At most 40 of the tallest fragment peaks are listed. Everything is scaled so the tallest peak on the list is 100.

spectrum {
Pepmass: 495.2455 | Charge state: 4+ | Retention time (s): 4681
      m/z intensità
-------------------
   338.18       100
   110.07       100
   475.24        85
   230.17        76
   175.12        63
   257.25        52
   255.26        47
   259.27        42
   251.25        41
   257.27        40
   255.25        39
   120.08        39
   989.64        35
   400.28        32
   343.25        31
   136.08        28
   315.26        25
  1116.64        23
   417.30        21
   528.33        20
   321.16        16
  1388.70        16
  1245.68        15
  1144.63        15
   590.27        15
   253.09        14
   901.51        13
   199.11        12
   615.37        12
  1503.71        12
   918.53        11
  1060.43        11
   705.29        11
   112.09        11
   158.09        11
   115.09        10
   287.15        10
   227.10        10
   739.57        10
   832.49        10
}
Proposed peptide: [TMT6plex]-IGQSFRPEEDDHYR
Reliability: very strong
PTMs: a TMT 6/10/11-plex tag on the N-terminus; Share of listed intensity explained: 69%; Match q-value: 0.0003; Protein: Epidermal growth factor receptor kinase substrate 8 (MGAL_10B049922, A0A8B6GM96); Residues: 485-498; Precursor neutral mass: 1976.953 Da
Interpreted peaks: 175.12 y1, 338.18 y2, 475.24 y3, 590.27 y4, 705.29 y5, 1060.43 y8, 343.25 b1, 400.28 b2, 528.33 b3, 615.37 b4, 918.53 b6, 1144.63 b8, 1388.70 b10, 1503.71 b11, 158.09 y1-NH3, 321.16 y2-NH3, 901.51 b6-NH3, 315.26 a1, 1116.64 a8, 199.11 int PE-CO, 227.10 int PE, 253.09 int DH, 110.07 Imm-H, 112.09 Imm-R-NH3, 120.08 Imm-F, 136.08 Imm-Y, 230.17 intact tag

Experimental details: Sample origin: Mytilus galloprovincialis. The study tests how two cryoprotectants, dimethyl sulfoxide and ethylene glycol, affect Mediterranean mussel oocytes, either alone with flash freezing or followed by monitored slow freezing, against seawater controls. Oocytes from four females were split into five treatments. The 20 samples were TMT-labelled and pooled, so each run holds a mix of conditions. Sample details: material: oocytes; multiplexed conditions: seawater control, DMSO 1.5 M, ethylene glycol 1.5 M, each cryoprotectant with flash freezing or monitored slow freezing; fraction: 3. Peptides were generated by digestion with trypsin. Tandem mass spectra were obtained on LTQ Orbitrap Elite.